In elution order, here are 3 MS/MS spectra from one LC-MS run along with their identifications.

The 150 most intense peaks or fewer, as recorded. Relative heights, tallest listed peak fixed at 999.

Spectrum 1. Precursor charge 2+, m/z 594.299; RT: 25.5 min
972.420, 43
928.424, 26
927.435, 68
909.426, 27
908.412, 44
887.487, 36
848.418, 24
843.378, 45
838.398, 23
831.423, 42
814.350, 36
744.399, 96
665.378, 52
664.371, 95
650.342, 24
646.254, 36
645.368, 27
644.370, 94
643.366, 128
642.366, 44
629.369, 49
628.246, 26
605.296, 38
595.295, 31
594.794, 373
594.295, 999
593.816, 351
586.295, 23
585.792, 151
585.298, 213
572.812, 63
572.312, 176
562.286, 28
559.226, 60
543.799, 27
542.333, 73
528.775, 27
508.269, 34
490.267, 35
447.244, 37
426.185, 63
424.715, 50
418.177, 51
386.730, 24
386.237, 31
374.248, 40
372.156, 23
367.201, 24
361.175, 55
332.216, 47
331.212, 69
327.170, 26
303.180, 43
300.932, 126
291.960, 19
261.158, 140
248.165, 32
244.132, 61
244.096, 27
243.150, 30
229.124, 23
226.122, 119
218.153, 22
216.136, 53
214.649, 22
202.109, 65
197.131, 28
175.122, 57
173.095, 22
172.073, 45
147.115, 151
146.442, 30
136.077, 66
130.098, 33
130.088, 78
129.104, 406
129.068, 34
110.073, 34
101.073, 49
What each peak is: 129.104: y1-18, 130.088: y1-17, 147.115: y1, 243.150: y2-18, 244.132: y2-17, 261.158: y2, 372.156: b7(2+), 374.248: y3, 426.185: b4-18, 528.775: y10(2+), 542.333: y5, 559.226: b5, 585.298: p-18(2+), 585.792: p-17(2+), 586.295: p-17(2+)+i, 594.295: p(2+), 594.794: p(2+)+i, 595.295: p(2+)+2i, 628.246: b6-18, 629.369: y6, 646.254: b6, 744.399: y7, 814.350: b8, 831.423: y8, 909.426: b9-18, 927.435: b9
Peptide candidates: {"MD(-h2o)KSDSPALNK": "85%", "another sequence or form": "15%"}
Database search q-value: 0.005

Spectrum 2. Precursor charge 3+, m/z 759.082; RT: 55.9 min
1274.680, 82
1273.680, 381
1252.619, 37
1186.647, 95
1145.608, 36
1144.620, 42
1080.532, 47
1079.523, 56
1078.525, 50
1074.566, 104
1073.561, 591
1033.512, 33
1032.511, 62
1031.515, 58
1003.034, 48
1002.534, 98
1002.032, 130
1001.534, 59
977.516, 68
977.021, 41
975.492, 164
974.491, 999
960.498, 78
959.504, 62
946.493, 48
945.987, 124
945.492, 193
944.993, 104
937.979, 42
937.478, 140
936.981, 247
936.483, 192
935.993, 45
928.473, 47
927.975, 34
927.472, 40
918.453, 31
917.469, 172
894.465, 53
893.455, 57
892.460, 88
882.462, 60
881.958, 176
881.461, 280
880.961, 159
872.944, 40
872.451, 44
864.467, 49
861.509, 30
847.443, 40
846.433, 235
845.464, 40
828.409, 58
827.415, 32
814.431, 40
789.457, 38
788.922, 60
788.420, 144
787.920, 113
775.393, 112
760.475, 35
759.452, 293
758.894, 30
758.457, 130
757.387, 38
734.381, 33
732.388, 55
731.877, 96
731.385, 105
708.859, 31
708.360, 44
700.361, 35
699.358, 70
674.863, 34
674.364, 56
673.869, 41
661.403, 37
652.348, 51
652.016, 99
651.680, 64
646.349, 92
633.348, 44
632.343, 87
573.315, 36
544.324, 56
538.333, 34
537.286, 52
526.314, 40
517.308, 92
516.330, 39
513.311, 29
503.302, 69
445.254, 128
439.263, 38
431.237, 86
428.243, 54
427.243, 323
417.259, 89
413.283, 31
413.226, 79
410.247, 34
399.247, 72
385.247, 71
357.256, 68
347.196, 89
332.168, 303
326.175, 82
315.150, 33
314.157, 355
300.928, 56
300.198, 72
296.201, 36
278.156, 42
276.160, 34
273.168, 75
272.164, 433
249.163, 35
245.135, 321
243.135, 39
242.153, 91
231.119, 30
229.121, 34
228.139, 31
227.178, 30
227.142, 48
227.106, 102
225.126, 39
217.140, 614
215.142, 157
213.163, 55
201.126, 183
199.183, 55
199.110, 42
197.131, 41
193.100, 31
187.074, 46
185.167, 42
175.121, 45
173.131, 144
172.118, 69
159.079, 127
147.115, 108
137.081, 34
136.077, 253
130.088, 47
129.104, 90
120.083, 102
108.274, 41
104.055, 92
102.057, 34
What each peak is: 102.057: imm. E, 159.079: b2, 175.121: y1, 272.164: b3, 273.168: b3+i, 357.256: a4, 385.247: b4, 503.302: y4, 513.311: b5, 632.343: y5, 633.348: y5+i, 673.869: y12(2+), 674.364: y12(2+)+i, 674.863: y12(2+)+2i, 731.385: y13(2+), 787.920: y14(2+), 788.420: y14(2+)+i, 788.922: y14(2+)+2i, 845.464: y7, 872.451: y15-17(2+), 880.961: y15(2+), 881.461: y15(2+)+i, 881.958: y15(2+)+2i, 882.462: y15(2+)+3i, 935.993: y16-18(2+), 936.483: b17(2+), 936.981: b17(2+)+i, 937.478: b17(2+)+2i, 937.979: b17(2+)+3i, 944.993: y16(2+), 945.492: y16(2+)+i, 945.987: y16(2+)+2i, 946.493: y16(2+)+3i, 959.504: y8, 960.498: y8+i, 1001.534: y17(2+), 1002.032: y17(2+)+i, 1002.534: y17(2+)+2i, 1003.034: y17(2+)+3i, 1144.620: y10
Peptide candidates: {"TGLIQWLDTTGKNNVETLNR via the M+2 peak": "90%"}
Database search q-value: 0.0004

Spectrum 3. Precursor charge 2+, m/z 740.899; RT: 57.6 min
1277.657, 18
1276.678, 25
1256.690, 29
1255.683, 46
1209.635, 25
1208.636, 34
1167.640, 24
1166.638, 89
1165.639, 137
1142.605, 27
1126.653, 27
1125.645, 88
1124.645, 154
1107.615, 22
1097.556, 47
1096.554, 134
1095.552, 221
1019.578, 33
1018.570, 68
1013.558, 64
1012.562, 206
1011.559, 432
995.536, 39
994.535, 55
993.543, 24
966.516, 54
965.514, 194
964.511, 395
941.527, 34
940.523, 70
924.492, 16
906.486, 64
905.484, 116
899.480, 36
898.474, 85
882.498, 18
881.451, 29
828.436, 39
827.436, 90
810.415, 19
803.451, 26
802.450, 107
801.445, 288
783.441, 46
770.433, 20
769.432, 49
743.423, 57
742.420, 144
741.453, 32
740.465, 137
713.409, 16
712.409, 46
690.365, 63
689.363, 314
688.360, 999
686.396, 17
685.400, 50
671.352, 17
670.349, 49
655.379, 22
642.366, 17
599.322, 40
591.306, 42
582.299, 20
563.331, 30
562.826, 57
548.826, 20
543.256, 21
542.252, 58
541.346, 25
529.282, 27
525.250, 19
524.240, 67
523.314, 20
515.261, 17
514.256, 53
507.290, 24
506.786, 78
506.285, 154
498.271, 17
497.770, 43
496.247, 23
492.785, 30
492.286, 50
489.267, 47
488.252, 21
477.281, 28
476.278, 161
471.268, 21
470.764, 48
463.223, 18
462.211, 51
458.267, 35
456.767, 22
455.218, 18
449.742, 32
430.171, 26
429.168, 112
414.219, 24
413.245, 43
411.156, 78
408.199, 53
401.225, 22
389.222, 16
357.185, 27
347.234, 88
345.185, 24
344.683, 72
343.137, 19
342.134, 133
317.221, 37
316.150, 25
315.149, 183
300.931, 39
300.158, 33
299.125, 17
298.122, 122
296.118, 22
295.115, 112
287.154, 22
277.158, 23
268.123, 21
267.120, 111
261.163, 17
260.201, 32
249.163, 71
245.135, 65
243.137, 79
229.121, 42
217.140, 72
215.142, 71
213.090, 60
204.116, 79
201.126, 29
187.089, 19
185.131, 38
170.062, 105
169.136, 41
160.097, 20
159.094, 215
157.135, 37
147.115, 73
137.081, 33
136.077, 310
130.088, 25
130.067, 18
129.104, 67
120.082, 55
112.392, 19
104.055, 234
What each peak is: 120.082: imm. F, 129.104: y1-18, 130.088: y1-17, 136.077: imm. Y, 137.081: imm. Y+i, 147.115: y1, 159.094: imm. W, 160.097: imm. W+i, 260.201: y2, 287.154: a2, 298.122: b2-17, 299.125: b2-17+i, 315.149: b2, 316.150: b2+i, 317.221: y3, 489.267: y5, 685.400: y7, 905.484: y9, 906.486: y9+i, 1018.570: y10, 1019.578: y10+i, 1165.639: y11, 1166.638: y11+i, 1167.640: y11+2i, 1276.678: y12-17
Peptide candidates: {"WQFLYGPVGDGIK via the M+1 peak": "95%"}
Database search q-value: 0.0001

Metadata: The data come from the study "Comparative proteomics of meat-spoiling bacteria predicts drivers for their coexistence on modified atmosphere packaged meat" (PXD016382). Sample details: material: bacterial cells; medium: meat simulation medium; time: exponential growth phase. Cleavage enzyme: trypsin. Instrument used: Q Exactive HF-X. Fragmentation used: HCD.